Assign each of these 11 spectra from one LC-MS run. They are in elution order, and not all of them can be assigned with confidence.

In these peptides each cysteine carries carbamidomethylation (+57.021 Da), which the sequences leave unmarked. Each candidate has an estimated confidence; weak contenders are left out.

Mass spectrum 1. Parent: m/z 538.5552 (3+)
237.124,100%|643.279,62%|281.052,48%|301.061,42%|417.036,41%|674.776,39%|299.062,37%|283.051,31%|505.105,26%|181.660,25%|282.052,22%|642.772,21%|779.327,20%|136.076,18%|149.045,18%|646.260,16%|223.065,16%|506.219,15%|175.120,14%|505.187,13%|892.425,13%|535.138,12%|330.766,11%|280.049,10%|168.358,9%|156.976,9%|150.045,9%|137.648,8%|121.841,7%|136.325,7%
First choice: TYGCQM[Oxidation]NVHDSER at M+1 [high, 90%]
Fragment ions: y1+ = 175.120, y4+ = 506.219, y5+ = 643.279, y10++ = 646.260, y11++ = 674.776, y11-CH4SO++ = 642.772, a2+ = 237.124, immonium Y = 136.076

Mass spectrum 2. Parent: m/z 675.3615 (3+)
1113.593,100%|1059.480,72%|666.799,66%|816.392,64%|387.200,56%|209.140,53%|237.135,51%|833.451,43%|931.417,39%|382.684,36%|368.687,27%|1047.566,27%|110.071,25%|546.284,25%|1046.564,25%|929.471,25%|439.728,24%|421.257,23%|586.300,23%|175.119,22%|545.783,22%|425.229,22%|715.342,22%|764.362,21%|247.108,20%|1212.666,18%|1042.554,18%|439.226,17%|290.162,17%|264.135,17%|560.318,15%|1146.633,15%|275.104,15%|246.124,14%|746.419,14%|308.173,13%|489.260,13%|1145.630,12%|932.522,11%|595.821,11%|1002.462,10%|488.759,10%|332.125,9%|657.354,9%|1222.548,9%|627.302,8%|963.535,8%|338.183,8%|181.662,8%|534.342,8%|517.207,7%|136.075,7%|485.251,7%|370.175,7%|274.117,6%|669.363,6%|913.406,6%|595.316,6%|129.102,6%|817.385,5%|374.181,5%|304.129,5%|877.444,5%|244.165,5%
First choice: ERHFGHIVNVSSVGVQTR at M+2 [very high, 99%]
Fragment ions: y1+ = 175.119, y5+ = 560.318, y7+ = 746.419, y8+ = 833.451, y9+ = 932.522, y10+ = 1046.564, y11+ = 1145.630, b5+ = 627.302, b6+ = 764.362, b6++ = 382.684, b7+ = 877.444, b7++ = 439.226, b8++ = 488.759, b9++ = 545.783, b10++ = 595.316, y3-NH3+ = 387.200, int. GHI = 308.173, immonium H = 110.071, b7++ 13C = 439.728, b8++ 13C = 489.260, b9++ 13C = 546.284, b10++ 13C = 595.821, y10+ 13C = 1047.566, y11+ 13C = 1146.633

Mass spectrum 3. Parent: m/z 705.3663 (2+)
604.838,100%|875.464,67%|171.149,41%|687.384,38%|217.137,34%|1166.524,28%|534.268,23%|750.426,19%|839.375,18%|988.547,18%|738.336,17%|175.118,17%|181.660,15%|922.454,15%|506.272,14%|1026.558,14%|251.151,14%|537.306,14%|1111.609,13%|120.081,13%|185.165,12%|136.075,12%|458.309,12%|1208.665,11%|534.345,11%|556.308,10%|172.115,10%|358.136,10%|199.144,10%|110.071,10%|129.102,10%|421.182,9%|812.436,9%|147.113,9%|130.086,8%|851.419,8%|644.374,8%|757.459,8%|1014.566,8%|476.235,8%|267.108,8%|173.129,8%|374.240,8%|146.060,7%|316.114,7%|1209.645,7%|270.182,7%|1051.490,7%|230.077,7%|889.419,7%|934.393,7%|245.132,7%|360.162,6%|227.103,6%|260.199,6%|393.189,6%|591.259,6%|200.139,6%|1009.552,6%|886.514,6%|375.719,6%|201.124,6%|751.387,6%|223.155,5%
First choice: GPEHLPEDLVFR at M+1 [moderate, 65%]
Fragment ions: y1+ = 175.118, y4+ = 534.345, y7+ = 875.464, y8+ = 988.547, b4+ = 421.182, b5+ = 534.268, a4+ = 393.189, a5+ = 506.272, immonium H = 110.071, immonium F = 120.081

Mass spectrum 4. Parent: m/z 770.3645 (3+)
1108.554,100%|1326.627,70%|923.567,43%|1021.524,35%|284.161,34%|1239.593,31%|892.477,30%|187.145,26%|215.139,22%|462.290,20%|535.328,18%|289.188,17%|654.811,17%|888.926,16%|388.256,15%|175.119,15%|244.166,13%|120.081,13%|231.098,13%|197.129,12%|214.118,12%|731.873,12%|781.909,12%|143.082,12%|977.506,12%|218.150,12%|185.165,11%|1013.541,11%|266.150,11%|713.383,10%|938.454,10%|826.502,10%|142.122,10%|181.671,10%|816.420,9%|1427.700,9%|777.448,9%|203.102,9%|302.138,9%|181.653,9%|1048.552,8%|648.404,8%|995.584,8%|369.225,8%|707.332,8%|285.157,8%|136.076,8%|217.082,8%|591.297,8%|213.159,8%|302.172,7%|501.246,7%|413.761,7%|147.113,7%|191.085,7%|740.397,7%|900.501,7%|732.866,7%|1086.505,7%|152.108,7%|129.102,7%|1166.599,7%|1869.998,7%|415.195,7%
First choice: TEAMVTDASAGVDMLEATPDKR at M+1 [moderate, 75%]
Fragment ions: y1+ = 175.119, y2++ = 152.108, y7+ = 816.420, y17++ = 888.926, y18++ = 938.454, b2+ = 231.098, b3+ = 302.138, a2+ = 203.102

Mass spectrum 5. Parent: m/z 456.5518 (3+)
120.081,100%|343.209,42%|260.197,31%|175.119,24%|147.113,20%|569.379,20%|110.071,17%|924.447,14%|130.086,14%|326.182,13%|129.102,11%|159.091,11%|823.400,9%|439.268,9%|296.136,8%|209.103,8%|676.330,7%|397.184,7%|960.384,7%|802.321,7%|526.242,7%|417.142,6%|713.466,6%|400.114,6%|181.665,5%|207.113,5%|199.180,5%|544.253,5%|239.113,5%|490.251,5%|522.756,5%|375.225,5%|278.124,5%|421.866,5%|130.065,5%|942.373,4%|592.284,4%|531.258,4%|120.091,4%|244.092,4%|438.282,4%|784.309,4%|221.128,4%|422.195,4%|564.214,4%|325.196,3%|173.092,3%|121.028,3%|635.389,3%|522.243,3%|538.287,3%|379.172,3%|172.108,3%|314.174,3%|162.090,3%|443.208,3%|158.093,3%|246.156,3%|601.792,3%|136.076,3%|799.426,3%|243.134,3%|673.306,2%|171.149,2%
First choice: FSAHTFWDDIK at M+1 [very high, 99%]
Fragment ions: y1+ = 147.113, y2+ = 260.197, y3+ = 375.225, y4+ = 490.251, y5+ = 676.330, y6+ = 823.400, y7+ = 924.447, y8++ = 531.258, b4+ = 443.208, b5+ = 544.253, y1-H2O+ = 129.102, y1-NH3+ = 130.086, b5-H2O+ = 526.242, b6-H2O+ = 673.306, a2+ = 207.113, int. AH = 209.103, int. HT = 239.113, int. SAH-H2O = 278.124, int. SAH = 296.136, int. SAHT = 397.184, int. WDD = 417.142, immonium H = 110.071, immonium F = 120.081, immonium W = 159.091

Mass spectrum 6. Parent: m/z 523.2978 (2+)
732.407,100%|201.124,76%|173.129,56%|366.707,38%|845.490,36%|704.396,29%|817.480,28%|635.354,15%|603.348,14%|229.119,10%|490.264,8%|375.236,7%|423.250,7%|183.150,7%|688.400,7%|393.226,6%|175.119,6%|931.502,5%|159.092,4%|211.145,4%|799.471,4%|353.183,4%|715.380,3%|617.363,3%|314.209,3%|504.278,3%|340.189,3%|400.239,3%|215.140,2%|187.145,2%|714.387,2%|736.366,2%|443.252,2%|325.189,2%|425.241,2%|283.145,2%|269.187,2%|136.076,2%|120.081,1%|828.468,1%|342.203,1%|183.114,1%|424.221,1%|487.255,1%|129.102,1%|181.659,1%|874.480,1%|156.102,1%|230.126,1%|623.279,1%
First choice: IGWAIESLR at M+1 [high, 90%]
Fragment ions: y1+ = 175.119, y3+ = 375.236, y4+ = 504.278, y5+ = 617.363, y6+ = 688.400, y7+ = 874.480, y8+ = 931.502, y4-NH3+ = 487.255, immonium W = 159.092

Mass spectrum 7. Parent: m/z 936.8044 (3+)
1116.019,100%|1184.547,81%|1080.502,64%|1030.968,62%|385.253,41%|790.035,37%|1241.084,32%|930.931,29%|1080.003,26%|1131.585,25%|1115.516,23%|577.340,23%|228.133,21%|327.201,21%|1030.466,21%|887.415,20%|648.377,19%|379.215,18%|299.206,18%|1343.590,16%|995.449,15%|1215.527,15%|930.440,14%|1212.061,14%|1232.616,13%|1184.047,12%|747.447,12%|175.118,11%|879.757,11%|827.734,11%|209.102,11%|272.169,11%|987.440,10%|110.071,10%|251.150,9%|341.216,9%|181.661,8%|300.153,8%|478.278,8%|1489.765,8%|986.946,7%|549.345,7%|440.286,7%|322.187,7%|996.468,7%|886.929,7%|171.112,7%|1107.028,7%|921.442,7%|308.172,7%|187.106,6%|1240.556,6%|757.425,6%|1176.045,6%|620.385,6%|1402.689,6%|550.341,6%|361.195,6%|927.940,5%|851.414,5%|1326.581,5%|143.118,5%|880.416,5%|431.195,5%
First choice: AVGVLHAVAESPCGLAELCDRTDLPR at M+2 [very high, 99%]
Fragment ions: y1+ = 175.118, y2+ = 272.169, y3+ = 385.253, y6+ = 757.425, y6++ = 379.215, y15++ = 886.929, y16++ = 930.440, y18++ = 1030.466, y19++ = 1080.003, y20++ = 1115.516, y21++ = 1184.047, b2+ = 171.112, b3+ = 228.133, b4+ = 327.201, b5+ = 440.286, b6+ = 577.340, b7+ = 648.377, b8+ = 747.447, y16-H2O++ = 921.442, y20-NH3++ = 1107.028, a2+ = 143.118, a4+ = 299.206, a6+ = 549.345, a7+ = 620.385, int. VAE = 300.153, int. HAV = 308.172, int. LHA = 322.187, immonium H = 110.071, y18++ 13C = 1030.968, y19++ 13C = 1080.502, y20++ 13C = 1116.019, y21++ 13C = 1184.547

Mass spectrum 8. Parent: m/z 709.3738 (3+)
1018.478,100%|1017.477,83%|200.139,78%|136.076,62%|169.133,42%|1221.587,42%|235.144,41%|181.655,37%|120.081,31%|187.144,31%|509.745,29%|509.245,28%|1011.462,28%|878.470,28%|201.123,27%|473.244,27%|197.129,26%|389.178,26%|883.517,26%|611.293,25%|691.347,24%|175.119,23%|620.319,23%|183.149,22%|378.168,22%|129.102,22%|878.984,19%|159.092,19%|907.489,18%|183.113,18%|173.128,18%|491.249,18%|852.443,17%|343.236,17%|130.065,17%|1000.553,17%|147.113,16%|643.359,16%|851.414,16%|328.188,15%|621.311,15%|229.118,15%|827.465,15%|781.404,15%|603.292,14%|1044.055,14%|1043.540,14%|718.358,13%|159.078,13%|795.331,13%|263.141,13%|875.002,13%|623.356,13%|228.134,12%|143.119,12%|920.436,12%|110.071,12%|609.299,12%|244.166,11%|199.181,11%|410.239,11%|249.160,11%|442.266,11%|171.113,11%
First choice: ASPGQVAGLITLPNDAFGGSPR at M+1 [high, 85%]
Fragment ions: y1+ = 175.119, y5+ = 473.244, y6+ = 620.319, y7+ = 691.347, y9+ = 920.436, y10+ = 1017.477, y10++ = 509.245, b2+ = 159.078, y6-NH3+ = 603.292, a3+ = 228.134, immonium F = 120.081, y10++ 13C = 509.745, y10+ 13C = 1018.478

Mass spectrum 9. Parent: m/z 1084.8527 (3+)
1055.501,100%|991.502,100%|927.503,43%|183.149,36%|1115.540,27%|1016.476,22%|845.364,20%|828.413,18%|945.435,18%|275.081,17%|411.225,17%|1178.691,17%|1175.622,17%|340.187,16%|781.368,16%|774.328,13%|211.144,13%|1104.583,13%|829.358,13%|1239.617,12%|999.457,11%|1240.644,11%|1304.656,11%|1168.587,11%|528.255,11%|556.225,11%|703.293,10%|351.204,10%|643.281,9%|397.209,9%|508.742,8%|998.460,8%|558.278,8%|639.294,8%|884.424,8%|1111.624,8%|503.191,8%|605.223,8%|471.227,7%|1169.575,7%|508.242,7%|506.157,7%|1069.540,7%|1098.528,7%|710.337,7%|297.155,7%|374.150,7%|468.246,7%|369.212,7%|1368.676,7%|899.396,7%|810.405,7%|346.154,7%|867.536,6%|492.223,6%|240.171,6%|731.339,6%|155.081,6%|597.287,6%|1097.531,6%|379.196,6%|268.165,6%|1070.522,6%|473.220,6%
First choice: QIVM[Oxidation]GDADVAVCGGVEGPIEALPIAAFSM[Dioxidation]MR [very low, 25%]; or QIVM[Oxidation]GDADVAVCGGVEGPIEALPIAAFSMM[Dioxidation]R [very low, 15%]
Fragment ions for the leading candidate: y4+ = 556.225, y5+ = 703.293, y6+ = 774.328, y7+ = 845.364, y9+ = 1055.501, y9++ = 528.255, y10+ = 1168.587, y11+ = 1239.617, y12+ = 1368.676, b7+ = 731.339, b9+ = 945.435, b10+ = 1016.476, b11+ = 1115.540, b4-NH3+ = 471.227, b6-NH3+ = 643.281, b10-H2O+ = 998.460, b11-H2O+ = 1097.531, int. GPI = 268.165, int. CGG = 275.081, int. PIE = 340.187, int. VCGG = 374.150, int. EGPI = 397.209, int. PIEA = 411.225, b11-H2O+ 13C = 1098.528

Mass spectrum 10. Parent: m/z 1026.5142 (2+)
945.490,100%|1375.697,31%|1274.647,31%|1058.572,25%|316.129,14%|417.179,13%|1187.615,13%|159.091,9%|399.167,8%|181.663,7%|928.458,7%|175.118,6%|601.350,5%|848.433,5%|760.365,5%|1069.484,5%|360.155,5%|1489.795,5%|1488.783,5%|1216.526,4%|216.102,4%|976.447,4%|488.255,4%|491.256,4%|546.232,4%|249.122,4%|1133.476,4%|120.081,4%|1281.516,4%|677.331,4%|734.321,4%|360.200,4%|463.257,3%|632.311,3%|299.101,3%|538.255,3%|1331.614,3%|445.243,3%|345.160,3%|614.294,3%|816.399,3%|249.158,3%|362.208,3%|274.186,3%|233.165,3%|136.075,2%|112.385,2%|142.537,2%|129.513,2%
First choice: WETFLTSELPGW[Trp->Kynurenin]LQANR [high, 85%]
Fragment ions: y1+ = 175.118, y3+ = 360.200, y4+ = 488.255, y5+ = 601.350, y7+ = 848.433, y8+ = 945.490, y9+ = 1058.572, y10+ = 1187.615, y11+ = 1274.647, y12+ = 1375.697, y13+ = 1488.783, b2+ = 316.129, b3+ = 417.179, b5+ = 677.331, y8-NH3+ = 928.458, b3-H2O+ = 399.167, b4-H2O+ = 546.232, b6-H2O+ = 760.365, b8-H2O+ = 976.447, int. TF = 249.122, int. TFL = 362.208, int. TFLT = 463.257, immonium F = 120.081, immonium W = 159.091, y13+ 13C = 1489.795

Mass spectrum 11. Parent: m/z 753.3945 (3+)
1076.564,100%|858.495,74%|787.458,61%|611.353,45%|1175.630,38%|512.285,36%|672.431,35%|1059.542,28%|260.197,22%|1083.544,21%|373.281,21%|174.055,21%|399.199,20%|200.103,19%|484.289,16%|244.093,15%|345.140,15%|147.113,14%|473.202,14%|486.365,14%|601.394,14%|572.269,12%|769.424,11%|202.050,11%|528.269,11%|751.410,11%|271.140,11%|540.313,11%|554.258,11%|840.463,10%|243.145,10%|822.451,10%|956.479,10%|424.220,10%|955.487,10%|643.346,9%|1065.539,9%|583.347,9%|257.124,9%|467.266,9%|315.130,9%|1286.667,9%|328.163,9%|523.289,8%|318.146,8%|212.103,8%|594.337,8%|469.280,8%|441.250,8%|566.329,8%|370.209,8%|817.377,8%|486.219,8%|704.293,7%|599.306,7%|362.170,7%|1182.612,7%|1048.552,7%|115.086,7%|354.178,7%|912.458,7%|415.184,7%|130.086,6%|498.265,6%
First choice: AAGAQLVGTADQVW[Dioxidation]ADADLLLK [high, 90%]
Fragment ions: y1+ = 147.113, y2+ = 260.197, y3+ = 373.281, y4+ = 486.365, y5+ = 601.394, y6+ = 672.431, y7+ = 787.458, y8+ = 858.495, y9+ = 1076.564, y10+ = 1175.630, b3+ = 200.103, b4+ = 271.140, b5+ = 399.199, b6+ = 512.285, b7+ = 611.353, b9+ = 769.424, b10+ = 840.463, b11+ = 955.487, b12+ = 1083.544, b13+ = 1182.612, y1-NH3+ = 130.086, y9-NH3+ = 1059.542, y11-NH3+ = 1286.667, y11-H2O++ = 643.346, b9-H2O+ = 751.410, b10-H2O+ = 822.451, b12-H2O+ = 1065.539, a2+ = 115.086, a4+ = 243.145, a6+ = 484.289, int. DQ = 244.093, int. GAQ = 257.124, int. ADQ = 315.130, int. VW[Dioxidation] = 318.146, int. AGAQ = 328.163, int. GTAD = 345.140, int. GAQL = 370.209, int. DADL = 415.184

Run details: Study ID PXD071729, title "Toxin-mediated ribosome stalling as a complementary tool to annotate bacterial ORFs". Species sampled: Mycobacterium tuberculosis H37Rv. The digestion used trypsin. Run on Orbitrap Eclipse.